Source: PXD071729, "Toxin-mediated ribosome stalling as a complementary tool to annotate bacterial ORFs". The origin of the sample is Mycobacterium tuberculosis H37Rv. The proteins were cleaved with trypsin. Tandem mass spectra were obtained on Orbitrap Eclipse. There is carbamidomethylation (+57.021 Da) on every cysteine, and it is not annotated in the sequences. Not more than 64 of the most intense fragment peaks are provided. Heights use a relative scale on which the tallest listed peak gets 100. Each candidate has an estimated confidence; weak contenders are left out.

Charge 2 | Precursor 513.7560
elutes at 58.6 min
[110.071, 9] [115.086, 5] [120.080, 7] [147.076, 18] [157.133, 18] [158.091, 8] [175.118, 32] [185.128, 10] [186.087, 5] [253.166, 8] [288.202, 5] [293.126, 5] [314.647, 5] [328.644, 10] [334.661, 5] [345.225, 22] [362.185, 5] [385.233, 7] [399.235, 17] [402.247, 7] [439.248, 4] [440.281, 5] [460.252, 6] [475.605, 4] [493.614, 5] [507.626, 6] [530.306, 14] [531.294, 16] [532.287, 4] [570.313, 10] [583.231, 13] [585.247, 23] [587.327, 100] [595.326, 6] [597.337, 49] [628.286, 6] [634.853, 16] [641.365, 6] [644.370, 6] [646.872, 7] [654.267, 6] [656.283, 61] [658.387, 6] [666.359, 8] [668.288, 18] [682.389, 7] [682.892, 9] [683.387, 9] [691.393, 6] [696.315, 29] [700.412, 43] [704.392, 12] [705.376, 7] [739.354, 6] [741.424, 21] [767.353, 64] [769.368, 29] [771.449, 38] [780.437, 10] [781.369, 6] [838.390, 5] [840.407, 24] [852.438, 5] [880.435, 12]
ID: VCHDALALAG
Probability correct: 0.90
Next best: none found
Modified residues: only the fixed ones | Formula: C43H71N13O14S | Precursor error: +1.0 ppm | Matched intensity: 16% | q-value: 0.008 | From protein: Possible alanine rich transferase (Rv2739c, O33282) | Location: 379-388 | Observed mass: 1025.497 Da | Residues whose order the peaks leave open: V1-A5, A9-G10
Explained peaks:
| m/z | ion |
|---|---|
| 147.076 | y2 |
| 583.231 | b5 |
| 696.315 | b6 |
| 767.353 | b7 |
| 880.435 | b8 |
| 739.354 | a7 |
| 852.438 | a8 |
| 110.071 | H immonium |